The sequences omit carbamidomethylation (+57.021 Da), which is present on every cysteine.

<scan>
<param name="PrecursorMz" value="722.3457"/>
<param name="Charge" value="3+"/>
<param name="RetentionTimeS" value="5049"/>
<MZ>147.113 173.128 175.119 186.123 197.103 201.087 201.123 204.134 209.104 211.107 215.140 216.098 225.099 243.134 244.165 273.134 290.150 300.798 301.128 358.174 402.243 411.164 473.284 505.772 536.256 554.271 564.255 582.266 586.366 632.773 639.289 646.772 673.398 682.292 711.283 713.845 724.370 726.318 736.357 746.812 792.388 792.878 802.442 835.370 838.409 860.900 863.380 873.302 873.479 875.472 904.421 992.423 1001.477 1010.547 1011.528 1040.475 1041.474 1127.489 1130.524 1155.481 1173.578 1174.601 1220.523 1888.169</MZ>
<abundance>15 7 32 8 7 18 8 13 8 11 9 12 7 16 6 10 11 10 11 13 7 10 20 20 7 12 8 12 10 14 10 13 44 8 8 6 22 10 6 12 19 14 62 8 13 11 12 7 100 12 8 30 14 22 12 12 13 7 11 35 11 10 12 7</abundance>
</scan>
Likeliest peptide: LN(-17.03)FSHGSHEYHAESIANIR
Confidence in the match: 75%
Neutral mass: 2164.015 Da
Peaks accounted for:
175.12	y1
402.24	y3
473.28	y4
586.37	y5
673.40	y6
802.44	y7
873.48	y8
1010.55	y9
505.77	y9^2
1173.58	y10
792.39	y14^2
860.90	y15^2
904.42	y16^2
211.11	b2
358.17	b3
582.27	b5
639.29	b6
726.32	b7
863.38	b8
992.42	b9
1155.48	b10
646.77	b11^2
682.29	b12^2
746.81	b13^2
564.26	b5-H2O
554.27	a5
1127.49	a10
173.13	int. SI-CO
197.10	int. SH-CO
201.09	int. AE
201.12	int. SI
209.10	int. HA
225.10	int. SH
273.13	int. YH-CO
301.13	int. YH
411.16	int. GSHE

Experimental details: The origin of the sample is Rattus norvegicus. Recorded for this sample: strain: Sprague-Dawley; material: liver; treatment: none (standard diet alone); dose: 0 mg/kg body weight; medium: standard diet; time: 12 weeks. For digestion, trypsin was used. Data were collected with HCD fragmentation on Q Exactive.